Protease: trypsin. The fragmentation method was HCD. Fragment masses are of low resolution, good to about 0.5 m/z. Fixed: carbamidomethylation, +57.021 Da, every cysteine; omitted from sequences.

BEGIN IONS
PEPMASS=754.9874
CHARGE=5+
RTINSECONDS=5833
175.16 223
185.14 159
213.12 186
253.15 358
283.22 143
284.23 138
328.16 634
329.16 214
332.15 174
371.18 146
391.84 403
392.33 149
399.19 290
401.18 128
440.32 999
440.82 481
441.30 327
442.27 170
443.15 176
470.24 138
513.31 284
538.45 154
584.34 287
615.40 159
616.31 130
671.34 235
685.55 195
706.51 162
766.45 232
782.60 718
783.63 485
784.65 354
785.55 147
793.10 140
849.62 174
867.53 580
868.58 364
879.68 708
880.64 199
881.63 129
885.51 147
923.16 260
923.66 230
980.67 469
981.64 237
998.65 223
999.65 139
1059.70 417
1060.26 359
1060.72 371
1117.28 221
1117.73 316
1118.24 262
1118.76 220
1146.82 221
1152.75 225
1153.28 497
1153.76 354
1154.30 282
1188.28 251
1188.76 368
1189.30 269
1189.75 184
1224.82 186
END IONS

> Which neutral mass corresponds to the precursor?
A neutral mass of 3769.901 Da follows from (m/z − 1.00728) × 5.

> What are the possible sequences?
DHPYASLTLPDDAAADCLFLRPGQPGLPPFLLHR
Conf.: 0.99

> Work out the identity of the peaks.
* 175.16 = y1
* 253.15 = b2
* 332.15 = b3-H2O
* 391.84 = y6 2+
* 440.32 = y7 2+
* 513.31 = b4
* 538.45 = y4
* 584.34 = b5
* 671.34 = b6
* 685.55 = y5
* 766.45 = b7-H2O
* 782.60 = y6
* 793.10 = y14 2+
* 849.62 = y15 2+
* 867.53 = b8-H2O
* 868.58 = b8-H2O isotope
* 879.68 = y7
* 880.64 = y7 isotope
* 885.51 = b8
* 923.16 = y16 2+
* 998.65 = b9
* 999.65 = b9 isotope
* 1059.70 = y18 2+
* 1117.28 = y19 2+
* 1146.82 = y10
* 1152.75 = y20 2+
* 1188.28 = y21 2+

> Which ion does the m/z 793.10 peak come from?
Peak at m/z 793.10, assigned y14 2+: the last 14 residues (RPGQPGLPPFLLHR), charge 2+.

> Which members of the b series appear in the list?
b2, b4, b5, b6, b8 and b9.